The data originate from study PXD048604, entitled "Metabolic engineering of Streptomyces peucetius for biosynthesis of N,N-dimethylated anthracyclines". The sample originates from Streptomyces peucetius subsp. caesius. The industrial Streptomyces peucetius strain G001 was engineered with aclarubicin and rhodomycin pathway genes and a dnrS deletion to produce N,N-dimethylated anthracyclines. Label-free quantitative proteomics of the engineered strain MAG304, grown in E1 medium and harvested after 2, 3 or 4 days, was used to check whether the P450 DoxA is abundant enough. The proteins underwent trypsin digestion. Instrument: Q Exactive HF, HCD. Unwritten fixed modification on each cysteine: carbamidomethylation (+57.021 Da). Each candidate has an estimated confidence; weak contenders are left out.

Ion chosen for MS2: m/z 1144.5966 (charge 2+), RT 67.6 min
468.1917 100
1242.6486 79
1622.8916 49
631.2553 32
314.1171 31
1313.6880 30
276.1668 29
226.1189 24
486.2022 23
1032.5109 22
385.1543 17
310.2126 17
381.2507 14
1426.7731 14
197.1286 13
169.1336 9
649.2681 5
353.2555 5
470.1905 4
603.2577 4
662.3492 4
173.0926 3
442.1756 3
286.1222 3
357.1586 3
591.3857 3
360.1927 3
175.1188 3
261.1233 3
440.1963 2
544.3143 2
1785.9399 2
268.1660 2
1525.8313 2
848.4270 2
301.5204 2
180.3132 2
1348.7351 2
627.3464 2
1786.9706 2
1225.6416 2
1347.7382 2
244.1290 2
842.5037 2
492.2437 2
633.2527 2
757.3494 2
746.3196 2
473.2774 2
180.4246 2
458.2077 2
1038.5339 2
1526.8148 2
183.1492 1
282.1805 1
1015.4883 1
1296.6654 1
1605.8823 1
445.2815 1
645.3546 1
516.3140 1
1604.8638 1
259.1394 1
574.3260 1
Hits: {"CVAATYPVLAPLPSWGLTDTR": "firm"}
Elemental formula: C104H162N26O30S | Error: +5.0 ppm | Share of listed intensity explained: 55% | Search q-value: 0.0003
Peak identities:
- 169.1336: internal PV-CO
- 173.0926: internal AT
- 175.1188: y1
- 197.1286: internal PV
- 226.1189: internal AAT-H2O
- 244.1290: internal AAT
- 259.1394: y2-NH3
- 261.1233: internal YP
- 276.1668: y2
- 282.1805: internal LAP
- 310.2126: internal PVL
- 360.1927: internal YPV
- 381.2507: internal PVLA
- 473.2774: internal YPVL
- 492.2437: y4
- 591.3857: internal PVLAPL
- 662.3492: y6
- 848.4270: y7
- 1015.4883: y9-NH3
- 1032.5109: y9
- 1242.6486: y11
- 1296.6654: y12-NH3
- 1313.6880: y12
- 1426.7731: y13
- 1525.8313: y14
- 1604.8638: y15-H2O
- 1605.8823: y15-NH3
- 1622.8916: y15
- 1785.9399: y16